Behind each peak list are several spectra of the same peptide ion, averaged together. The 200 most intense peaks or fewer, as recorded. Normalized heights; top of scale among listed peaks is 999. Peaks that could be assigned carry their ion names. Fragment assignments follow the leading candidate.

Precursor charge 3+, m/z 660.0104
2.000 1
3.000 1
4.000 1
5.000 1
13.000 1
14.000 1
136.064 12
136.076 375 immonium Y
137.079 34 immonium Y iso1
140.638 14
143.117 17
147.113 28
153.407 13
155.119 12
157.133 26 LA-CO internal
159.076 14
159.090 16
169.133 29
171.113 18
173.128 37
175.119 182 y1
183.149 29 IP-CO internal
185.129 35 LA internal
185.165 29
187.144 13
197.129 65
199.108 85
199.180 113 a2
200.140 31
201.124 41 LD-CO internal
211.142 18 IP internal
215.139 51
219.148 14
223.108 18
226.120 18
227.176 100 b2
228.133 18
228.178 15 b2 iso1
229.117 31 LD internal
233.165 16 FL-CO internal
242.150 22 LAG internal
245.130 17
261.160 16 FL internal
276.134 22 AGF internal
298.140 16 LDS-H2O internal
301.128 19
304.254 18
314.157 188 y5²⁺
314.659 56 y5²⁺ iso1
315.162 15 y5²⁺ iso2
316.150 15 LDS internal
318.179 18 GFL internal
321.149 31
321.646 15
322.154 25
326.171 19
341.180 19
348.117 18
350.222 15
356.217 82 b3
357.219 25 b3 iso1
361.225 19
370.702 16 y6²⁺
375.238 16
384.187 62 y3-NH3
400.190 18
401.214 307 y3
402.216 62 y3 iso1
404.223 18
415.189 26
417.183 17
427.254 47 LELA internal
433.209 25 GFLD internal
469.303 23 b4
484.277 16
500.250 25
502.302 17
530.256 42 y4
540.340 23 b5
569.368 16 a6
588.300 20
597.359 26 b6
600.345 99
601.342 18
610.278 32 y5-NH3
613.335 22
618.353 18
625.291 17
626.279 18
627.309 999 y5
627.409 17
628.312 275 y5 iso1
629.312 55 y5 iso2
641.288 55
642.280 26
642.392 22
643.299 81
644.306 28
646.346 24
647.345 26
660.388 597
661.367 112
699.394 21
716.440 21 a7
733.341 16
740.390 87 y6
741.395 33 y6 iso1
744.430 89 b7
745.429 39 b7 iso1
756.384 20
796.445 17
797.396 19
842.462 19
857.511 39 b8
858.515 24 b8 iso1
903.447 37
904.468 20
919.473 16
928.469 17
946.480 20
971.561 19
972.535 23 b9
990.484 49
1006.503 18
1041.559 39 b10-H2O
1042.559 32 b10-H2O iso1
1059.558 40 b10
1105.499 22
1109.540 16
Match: ILELAGFLDSY(ox)IPEPER - high
Formula: C91H140N20O29 | Calculated monoisotopic mass: 1977.0095 Da | Share of listed intensity explained: 62% | Cleavages seen: 14 of 16

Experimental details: The sample comes from Escherichia coli. MS2 fragmentation method: HCD.